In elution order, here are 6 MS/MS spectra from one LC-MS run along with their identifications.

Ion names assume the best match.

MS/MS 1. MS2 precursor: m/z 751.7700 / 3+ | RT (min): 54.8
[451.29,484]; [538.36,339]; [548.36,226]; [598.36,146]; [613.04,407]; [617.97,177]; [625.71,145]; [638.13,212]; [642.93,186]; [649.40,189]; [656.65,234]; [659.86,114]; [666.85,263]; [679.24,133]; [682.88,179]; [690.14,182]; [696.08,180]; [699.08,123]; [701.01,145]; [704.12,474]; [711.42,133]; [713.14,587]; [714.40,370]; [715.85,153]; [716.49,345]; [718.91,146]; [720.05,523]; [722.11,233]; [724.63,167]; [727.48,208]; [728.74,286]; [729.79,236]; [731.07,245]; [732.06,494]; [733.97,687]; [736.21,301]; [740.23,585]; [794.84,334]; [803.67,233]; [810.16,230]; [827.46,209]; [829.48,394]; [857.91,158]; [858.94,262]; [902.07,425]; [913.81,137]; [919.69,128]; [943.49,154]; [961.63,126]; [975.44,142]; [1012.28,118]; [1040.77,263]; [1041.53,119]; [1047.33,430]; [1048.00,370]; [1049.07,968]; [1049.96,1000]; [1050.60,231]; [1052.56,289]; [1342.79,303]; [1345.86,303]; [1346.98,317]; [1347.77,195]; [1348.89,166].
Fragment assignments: 451.29 y1, 538.36 y2, 829.48 y4, 715.85 y10²⁺, 548.36 b5²⁺, 613.04 b6²⁺, 656.65 b7²⁺, 713.14 b8²⁺, 794.84 b9²⁺, 858.94 b10²⁺, 902.07 b11²⁺, 649.40 y3-NH3, 704.12 b8-H2O²⁺
Leading candidate: [+304.2071]-SK[+304.2071]AEAESLYQSK[+304.2071]
Reliability: 90%
Close rivals: nothing close
Matched intensity: 25%; Cleavages seen: 8 of 11; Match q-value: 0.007; Species: Homo sapiens; Measured neutral mass: 2252.288 Da; Order not fixed by the main ion series: S1-K2, A3-A5

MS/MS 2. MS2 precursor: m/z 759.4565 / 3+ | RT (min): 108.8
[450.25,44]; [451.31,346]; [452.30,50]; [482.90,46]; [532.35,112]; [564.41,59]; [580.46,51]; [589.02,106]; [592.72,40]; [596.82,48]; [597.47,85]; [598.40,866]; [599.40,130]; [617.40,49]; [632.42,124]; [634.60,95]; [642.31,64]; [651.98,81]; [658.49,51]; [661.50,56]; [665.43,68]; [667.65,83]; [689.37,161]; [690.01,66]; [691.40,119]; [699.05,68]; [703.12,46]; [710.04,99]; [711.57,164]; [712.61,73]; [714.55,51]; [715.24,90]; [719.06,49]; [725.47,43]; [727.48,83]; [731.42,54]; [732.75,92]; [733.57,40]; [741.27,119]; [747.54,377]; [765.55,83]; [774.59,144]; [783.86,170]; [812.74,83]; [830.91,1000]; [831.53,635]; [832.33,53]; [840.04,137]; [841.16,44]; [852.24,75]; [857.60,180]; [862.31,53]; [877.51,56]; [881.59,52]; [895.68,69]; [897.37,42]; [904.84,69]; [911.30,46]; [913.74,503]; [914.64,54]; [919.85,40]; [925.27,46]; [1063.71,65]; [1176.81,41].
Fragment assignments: 451.31 y1, 598.40 y2, 711.57 y3, 812.74 y4, 1063.71 b7, 1176.81 b8, 589.02 b8²⁺, 632.42 b9²⁺, 689.37 b11²⁺, 732.75 b12²⁺, 783.86 b13²⁺, 840.04 b14²⁺, 913.74 b15²⁺, 881.59 y5-H2O, 651.98 b10-H2O²⁺, 774.59 b13-H2O²⁺, 830.91 b14-H2O²⁺, 452.30 y1 M+1, 599.40 y2 M+1, 712.61 y3 M+1
Leading candidate: [+304.2071]-TLFANIVLSGGSTLFK[+304.2071]
Reliability: 90%
Close rivals: nothing close
Matched intensity: 54%; Cleavages seen: 8 of 15; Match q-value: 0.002; Species: Homo sapiens; Measured neutral mass: 2275.348 Da; Order not fixed by the main ion series: T1-V7

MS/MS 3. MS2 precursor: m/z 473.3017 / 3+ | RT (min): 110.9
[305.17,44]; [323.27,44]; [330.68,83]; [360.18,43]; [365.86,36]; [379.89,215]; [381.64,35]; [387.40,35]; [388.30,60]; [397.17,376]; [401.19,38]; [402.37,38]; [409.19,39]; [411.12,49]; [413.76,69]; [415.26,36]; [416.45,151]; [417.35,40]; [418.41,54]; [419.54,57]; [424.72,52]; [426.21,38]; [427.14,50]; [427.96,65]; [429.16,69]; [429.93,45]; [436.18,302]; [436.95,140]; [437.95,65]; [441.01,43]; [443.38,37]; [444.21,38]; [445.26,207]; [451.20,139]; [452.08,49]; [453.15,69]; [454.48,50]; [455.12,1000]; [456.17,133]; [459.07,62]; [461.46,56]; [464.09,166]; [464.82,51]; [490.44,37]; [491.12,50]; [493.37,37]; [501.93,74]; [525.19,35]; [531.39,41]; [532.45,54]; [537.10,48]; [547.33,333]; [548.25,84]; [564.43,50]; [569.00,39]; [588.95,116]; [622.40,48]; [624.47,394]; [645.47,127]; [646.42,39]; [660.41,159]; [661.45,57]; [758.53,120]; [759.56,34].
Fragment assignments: 547.33 y4, 660.41 y5, 330.68 y5²⁺, 418.41 b1, 531.39 b2, 645.47 b3, 758.53 b4, 379.89 b4²⁺, 436.18 b5²⁺, 548.25 y4 M+1, 646.42 b3 M+1, 661.45 y5 M+1, 759.56 b4 M+1
Leading candidate: [+304.2071]-LLNILMQLR
Reliability: 99%
Close rivals: nothing close
Matched intensity: 26%; Cleavages seen: 5 of 8; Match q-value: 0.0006; Measured neutral mass: 1416.883 Da; Order not fixed by the main ion series: M6-R9

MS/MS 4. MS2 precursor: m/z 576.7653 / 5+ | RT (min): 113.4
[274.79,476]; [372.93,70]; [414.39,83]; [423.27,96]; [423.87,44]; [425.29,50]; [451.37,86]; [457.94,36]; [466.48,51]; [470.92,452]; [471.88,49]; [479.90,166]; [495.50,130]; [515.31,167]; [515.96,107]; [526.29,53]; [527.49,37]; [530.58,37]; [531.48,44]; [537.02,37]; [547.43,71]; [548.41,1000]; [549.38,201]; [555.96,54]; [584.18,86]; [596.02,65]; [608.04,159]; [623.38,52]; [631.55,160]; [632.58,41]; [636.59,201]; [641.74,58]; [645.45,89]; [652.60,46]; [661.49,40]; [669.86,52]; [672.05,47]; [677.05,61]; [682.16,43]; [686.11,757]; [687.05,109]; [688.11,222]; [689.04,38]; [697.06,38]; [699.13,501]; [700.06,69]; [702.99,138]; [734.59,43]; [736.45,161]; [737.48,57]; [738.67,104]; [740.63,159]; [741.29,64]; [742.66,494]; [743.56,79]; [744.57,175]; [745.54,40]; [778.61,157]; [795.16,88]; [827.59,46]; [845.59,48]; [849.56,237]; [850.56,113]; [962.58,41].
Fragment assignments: 451.37 y1, 548.41 y2, 274.79 y2²⁺, 661.49 y3, 699.13 y10²⁺, 531.48 b2, 645.45 b4, 744.57 b5, 845.59 b6, 608.04 b10²⁺, 636.59 b11²⁺, 686.11 b12²⁺, 742.66 b13²⁺, 827.59 b6-H2O, 549.38 y2 M+1, 745.54 b5 M+1
Leading candidate: [+304.2071]-LLGGVTIAQGGVLPNIQAVLLPK[+304.2071]
Reliability: 90%
Close rivals: nothing close
Matched intensity: 50%; Cleavages seen: 11 of 22; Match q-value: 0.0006; Measured neutral mass: 2878.790 Da; Order not fixed by the main ion series: L1-L2, I7-G10, P14-L20

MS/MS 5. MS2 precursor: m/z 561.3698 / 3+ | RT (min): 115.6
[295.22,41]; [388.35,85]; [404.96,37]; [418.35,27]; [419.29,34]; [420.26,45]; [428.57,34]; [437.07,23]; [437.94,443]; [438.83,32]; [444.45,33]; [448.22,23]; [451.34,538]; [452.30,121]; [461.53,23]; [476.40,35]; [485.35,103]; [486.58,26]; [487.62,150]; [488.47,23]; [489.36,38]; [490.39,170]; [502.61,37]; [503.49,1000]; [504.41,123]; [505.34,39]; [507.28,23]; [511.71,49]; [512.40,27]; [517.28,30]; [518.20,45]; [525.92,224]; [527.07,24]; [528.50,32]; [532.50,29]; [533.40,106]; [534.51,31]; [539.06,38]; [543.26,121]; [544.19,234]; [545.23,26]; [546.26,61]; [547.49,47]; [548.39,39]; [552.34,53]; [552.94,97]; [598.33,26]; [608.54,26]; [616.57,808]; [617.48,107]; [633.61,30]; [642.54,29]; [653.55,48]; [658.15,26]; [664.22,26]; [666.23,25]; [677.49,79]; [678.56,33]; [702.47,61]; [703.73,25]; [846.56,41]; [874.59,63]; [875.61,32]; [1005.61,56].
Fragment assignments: 451.34 y1, 677.49 y3, 404.96 y4²⁺, 418.35 b1, 388.35 b4²⁺, 874.59 b5, 437.94 b5²⁺, 1005.61 b6, 503.49 b6²⁺, 616.57 b8²⁺, 452.30 y1 M+1, 678.56 y3 M+1, 875.61 b5 M+1
Leading candidate: [+304.2071]-LPFLVMIIK[+304.2071]
Reliability: 90%
Close rivals: nothing close
Matched intensity: 54%; Cleavages seen: 5 of 8; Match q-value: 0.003; Species: Homo sapiens; Measured neutral mass: 1681.088 Da; Order not fixed by the main ion series: P2-L4

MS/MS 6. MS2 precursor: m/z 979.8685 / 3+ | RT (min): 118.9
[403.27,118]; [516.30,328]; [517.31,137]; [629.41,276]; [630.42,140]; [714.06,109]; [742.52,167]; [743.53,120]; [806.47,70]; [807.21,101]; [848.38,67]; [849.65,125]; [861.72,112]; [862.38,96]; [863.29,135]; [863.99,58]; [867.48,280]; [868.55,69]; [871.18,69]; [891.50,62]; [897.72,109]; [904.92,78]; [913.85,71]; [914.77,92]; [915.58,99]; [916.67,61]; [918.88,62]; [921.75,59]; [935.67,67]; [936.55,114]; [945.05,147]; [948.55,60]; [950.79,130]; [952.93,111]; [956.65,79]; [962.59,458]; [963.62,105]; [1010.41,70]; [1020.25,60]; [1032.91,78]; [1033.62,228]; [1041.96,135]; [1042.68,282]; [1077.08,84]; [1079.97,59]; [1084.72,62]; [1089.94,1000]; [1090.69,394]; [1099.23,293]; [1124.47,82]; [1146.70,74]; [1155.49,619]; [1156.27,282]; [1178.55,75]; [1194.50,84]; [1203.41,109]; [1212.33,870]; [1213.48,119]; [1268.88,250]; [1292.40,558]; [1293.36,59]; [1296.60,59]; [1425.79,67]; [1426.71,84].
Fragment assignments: 403.27 y3, 516.30 y4, 629.41 y5, 742.52 y6, 956.65 y8, 1084.72 y9, 868.55 b5, 1296.60 b9, 1425.79 b10, 806.47 b11²⁺, 863.29 b12²⁺, 1041.96 b15²⁺, 1155.49 b17²⁺, 1089.94 b16-H2O²⁺, 517.31 y4 M+1, 630.42 y5 M+1
Leading candidate: [+304.2071]-YESLASDLLEWIEQTIIILNNR
Reliability: 90%
Close rivals: nothing close
Matched intensity: 32%; Cleavages seen: 12 of 21; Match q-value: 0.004; Species: Homo sapiens; Measured neutral mass: 2936.584 Da; Order not fixed by the main ion series: Y1-A5, S6-L9, N20-R22

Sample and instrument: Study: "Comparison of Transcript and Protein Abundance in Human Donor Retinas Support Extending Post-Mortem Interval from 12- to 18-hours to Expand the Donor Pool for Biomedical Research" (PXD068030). Species sampled: Homo sapiens. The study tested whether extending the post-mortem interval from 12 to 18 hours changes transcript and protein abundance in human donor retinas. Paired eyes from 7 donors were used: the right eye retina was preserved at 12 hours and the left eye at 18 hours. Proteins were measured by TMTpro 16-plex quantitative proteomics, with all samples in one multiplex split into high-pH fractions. Sample details: material: retina (macular punch inferior to fovea); mixed in multiplex: post-mortem interval 12 h and 18 h, 7 donors; fraction: high pH fraction 50% acetonitrile. For digestion, trypsin was used. Run on Orbitrap Eclipse, fragmented with CID. MS2 resolution: low (0.5 m/z tolerance).